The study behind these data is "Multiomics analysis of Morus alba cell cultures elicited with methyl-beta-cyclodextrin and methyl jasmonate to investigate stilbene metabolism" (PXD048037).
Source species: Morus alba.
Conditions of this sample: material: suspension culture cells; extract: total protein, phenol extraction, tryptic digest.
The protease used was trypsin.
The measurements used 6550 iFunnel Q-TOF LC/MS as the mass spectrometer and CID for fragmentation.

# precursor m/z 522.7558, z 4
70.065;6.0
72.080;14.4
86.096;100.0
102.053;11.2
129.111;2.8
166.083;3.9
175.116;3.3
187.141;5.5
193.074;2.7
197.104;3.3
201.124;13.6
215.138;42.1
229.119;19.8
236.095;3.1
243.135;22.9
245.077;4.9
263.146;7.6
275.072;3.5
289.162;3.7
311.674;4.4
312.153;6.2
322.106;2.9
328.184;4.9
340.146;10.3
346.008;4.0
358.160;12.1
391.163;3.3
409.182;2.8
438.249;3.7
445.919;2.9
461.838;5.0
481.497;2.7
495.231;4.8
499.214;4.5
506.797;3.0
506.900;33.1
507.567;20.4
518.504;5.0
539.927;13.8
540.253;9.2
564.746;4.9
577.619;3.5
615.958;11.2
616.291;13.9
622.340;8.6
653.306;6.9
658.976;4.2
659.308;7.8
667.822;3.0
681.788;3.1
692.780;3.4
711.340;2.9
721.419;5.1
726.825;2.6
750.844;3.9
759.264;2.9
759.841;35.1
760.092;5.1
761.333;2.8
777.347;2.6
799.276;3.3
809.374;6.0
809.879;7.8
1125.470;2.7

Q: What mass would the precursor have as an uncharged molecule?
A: 2086.994 Da; that is (m/z − 1.00728) times 4.

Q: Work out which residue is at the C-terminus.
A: That is arginine (R).

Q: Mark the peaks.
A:
- 175.116: y1
- 289.162: y2
- 263.146: y4^2
- 622.340: y5
- 311.674: y5^2
- 721.419: y6
- 759.841: y13^2
- 506.900: y13^3
- 809.374: y14^2
- 539.927: y14^3
- 577.619: y15^3
- 615.958: y16^3
- 658.976: y17^3
- 243.135: b2
- 358.160: b3
- 750.844: y13-H2O^2
- 340.146: b3-H2O
- 215.138: a2
- 518.504: prec-NH3^4
- 201.124: int(DI-CO)
- 229.119: int(DI)
- 245.077: int(ED)
- 312.153: int(DVP)
- 328.184: int(DIV)
- 409.182: int(PSSH)
- 70.065: imm P
- 72.080: imm V
- 86.096: imm L/I
- 129.111: imm R
- 616.291: y16^3 13C
- 659.308: y17^3 13C
- 809.879: y14^2 13C

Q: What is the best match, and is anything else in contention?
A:
* LEDIVPSSHNC(cam)DVPHVNR (prob. 99%)

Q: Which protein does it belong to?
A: Eukaryotic translation initiation factor 5A (L484_009916, W9QBW6, Morus notabilis), residues 71 to 88; number of other genes with the same peptide: 2.

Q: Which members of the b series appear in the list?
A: b2 and b3.

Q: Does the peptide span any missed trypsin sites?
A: No, none.